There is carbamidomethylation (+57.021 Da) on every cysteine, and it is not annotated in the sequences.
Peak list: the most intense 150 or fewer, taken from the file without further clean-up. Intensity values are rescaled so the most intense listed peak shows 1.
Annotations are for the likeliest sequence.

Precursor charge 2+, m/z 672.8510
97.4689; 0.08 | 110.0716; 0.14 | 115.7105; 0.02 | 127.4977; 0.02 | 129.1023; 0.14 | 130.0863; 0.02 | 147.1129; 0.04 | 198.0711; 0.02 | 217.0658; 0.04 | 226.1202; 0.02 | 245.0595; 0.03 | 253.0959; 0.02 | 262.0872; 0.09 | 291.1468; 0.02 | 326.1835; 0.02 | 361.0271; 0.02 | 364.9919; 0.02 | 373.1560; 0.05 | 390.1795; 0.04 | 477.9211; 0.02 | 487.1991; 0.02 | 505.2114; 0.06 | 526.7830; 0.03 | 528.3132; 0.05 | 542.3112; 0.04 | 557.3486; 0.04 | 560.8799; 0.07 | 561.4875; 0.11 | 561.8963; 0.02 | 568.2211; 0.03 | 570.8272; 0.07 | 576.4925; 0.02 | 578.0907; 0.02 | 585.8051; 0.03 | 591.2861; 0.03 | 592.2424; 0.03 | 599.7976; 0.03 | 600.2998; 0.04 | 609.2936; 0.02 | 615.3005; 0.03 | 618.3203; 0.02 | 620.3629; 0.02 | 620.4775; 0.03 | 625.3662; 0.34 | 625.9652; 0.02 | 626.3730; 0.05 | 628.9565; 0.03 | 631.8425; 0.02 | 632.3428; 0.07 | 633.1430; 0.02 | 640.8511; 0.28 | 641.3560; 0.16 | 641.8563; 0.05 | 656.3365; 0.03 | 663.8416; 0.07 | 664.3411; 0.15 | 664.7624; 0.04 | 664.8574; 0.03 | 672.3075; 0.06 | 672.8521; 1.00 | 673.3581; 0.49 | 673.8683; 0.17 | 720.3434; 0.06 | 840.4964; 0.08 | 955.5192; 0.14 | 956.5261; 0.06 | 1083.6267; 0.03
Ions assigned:
672.8521: prec^2
673.3581: prec^2 13C
625.3662: y6
640.8511: prec-CH4SO^2
673.8683: prec^2 13C2
641.3560: prec-CH4SO^2 13C
664.3411: prec-NH3^2
955.5192: y9
129.1023: y1-H2O
262.0872: b2
840.4964: y8
663.8416: prec-H2O^2
720.3434: b6
505.2114: b4
956.5261: y9 13C
373.1560: b3-NH3
528.3132: y5
626.3730: y6 13C
641.8563: prec-CH4SO^2 13C2
390.1795: b3
147.1129: y1
542.3112: y10^2
600.2998: b11^2 13C
656.3365: b6-CH4SO
1083.6267: y10
245.0595: b2-NH3
599.7976: b11^2
592.2424: b5
591.2861: b11-NH3^2
487.1991: b4-H2O
326.1835: b3-CH4SO
130.0863: y1-NH3
Peptide matches:
1. M[+15.9949]NKDSKPPGNLK, 99%
Mods: oxidation on M1
Molecular formula: C56H97N17O19S
Bond coverage: 7 of 11
From protein: DNA-dependent protein kinase catalytic subunit (PRKDC, P78527)
Residues: 3670-3681
Observed mass: 1343.687 Da
Stretches of unproven order: M1-N2, P8-L11

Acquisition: Taxonomy: Homo sapiens. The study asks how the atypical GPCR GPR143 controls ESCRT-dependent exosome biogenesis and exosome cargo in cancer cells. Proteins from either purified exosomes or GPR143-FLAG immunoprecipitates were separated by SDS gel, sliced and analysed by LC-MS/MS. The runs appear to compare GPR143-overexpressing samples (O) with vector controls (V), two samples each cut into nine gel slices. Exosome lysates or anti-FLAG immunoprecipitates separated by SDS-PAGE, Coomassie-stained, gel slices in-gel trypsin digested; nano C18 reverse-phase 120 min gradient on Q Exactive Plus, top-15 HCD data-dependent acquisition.